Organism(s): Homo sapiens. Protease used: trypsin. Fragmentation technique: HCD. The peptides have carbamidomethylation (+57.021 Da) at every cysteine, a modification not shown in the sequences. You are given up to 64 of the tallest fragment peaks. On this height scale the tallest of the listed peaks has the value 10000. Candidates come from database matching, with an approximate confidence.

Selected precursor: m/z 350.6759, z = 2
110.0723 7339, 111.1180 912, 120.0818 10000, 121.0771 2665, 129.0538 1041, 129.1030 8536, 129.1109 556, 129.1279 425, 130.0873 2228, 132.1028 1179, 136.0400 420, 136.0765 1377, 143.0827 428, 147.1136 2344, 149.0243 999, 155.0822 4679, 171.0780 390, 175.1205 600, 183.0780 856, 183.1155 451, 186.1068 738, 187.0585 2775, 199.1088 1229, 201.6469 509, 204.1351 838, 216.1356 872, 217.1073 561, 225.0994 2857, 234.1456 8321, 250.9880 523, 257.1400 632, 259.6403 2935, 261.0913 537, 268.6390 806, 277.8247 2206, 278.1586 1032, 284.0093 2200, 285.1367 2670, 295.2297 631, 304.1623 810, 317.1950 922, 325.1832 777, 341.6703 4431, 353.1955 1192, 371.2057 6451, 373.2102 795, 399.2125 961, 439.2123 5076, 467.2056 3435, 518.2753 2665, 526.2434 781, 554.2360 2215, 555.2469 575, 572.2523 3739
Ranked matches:
* (pyro)-QAFHSK (0.90)
Mods: cyclisation to pyroglutamate on the N-terminus; Calculated monoisotopic mass: 699.3340 Da; Explained intensity: 70%; Taxon: Homo sapiens; Stretches of unproven order: Q1-A2
Fragment matches: immonium H = 110.0723, immonium F = 120.0818, y1-18 = 129.1030, y1-17 = 130.0873, y1 = 147.1136, a2 = 155.0822, b2 = 183.0780, y2-18 = 216.1356, b4-18(2+) = 225.0994, y2 = 234.1456, internal-FH-28 = 257.1400, y4(2+) = 259.6403, internal-FH = 285.1367, prec-18(2+) = 341.6703, y3-18 = 353.1955, y3 = 371.2057, a4 = 439.2123, b4 = 467.2056, y4 = 518.2753, a5 = 526.2434, b5 = 554.2360